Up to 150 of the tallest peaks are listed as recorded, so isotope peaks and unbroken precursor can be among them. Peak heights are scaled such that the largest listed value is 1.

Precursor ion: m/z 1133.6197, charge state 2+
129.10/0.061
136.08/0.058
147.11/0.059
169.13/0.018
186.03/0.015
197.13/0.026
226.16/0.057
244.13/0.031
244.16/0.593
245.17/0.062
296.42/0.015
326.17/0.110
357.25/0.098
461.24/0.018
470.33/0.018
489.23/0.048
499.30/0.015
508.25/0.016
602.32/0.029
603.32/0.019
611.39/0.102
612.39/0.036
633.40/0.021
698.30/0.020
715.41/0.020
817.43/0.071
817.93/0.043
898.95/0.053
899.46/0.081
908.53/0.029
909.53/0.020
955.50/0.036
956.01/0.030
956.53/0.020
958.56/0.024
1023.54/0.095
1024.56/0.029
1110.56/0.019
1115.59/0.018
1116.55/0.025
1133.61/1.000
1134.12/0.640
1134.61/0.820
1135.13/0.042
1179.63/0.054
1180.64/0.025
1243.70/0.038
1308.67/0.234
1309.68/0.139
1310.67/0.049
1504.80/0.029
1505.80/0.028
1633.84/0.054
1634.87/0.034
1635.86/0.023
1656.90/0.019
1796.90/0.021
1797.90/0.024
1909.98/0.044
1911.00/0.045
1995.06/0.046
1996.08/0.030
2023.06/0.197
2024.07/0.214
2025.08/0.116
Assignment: RVIIEPAEDGVEPVEYLIPK
How sure: 0.99
Alternatives: none in contention
Mods: none; Molecular formula: C104H168N24O32; Matched intensity: 53%; Bonds covered: 11 of 19
Fragment annotation: y1 = 147.11, y2 = 244.16, y3 = 357.25, y4 = 470.33, y5 = 633.40, y8 = 958.56, y11 = 1243.70, b5 = 611.39, b8 = 908.53, b9 = 1023.54, b11 = 1179.63, b12 = 1308.67, b14 = 1504.80, b15 = 1633.84, b15++ = 817.43, b16 = 1796.90, b16++ = 898.95, b17 = 1909.98, b17++ = 955.50, b18 = 2023.06, y1-H2O = 129.10, y2-H2O = 226.16, a18 = 1995.06, internal PV-CO = 169.13, internal PV = 197.13, internal VEP = 326.17, internal PVEY = 489.23, internal PVEYL = 602.32, imm Y = 136.08, y2 M+1 = 245.17, b5 M+1 = 612.39, b15++ M+1 = 817.93, b16++ M+1 = 899.46, b8 M+1 = 909.53, b17++ M+1 = 956.01, b11 M+1 = 1180.64, b12 M+1 = 1309.68, b14 M+1 = 1505.80, b16 M+1 = 1797.90, b17 M+1 = 1911.00, a18 M+1 = 1996.08, b18 M+1 = 2024.07, b18 M+2 = 2025.08

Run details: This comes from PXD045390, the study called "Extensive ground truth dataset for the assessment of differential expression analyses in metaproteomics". Protease used: trypsin. MS instrument: Orbitrap Exploris 480 | fragmentation: HCD.